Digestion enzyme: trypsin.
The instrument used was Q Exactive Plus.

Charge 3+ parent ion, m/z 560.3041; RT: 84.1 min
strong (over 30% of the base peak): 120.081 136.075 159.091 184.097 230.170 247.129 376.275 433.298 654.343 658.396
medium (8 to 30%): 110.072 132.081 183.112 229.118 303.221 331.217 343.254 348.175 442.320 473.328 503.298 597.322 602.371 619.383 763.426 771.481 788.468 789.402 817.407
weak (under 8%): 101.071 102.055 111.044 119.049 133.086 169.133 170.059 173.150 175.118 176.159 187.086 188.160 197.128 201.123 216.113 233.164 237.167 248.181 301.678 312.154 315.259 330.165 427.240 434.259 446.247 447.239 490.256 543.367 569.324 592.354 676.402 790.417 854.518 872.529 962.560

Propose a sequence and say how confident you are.
(tmt)-FGYGYVSGWGK(tmt), 0.99

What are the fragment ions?
y1 (376.28), y2 (433.30), y4 (676.40), y5 (763.43), b2 (434.26), b3 (597.32), b4 (654.34), b5 (817.41), y3-17(2+) (301.68), a3 (569.32), immonium F (120.08), immonium Y (136.08), immonium W (159.09), tag ion (230.17)

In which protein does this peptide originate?
Coagulation factor IX (F9, P00741), residues 349 to 359.

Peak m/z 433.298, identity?
m/z: 433.298 | Ion: y2 | Description: the last 2 residues (GK), charge 1+

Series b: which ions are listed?
b2, b3, b4 and b5.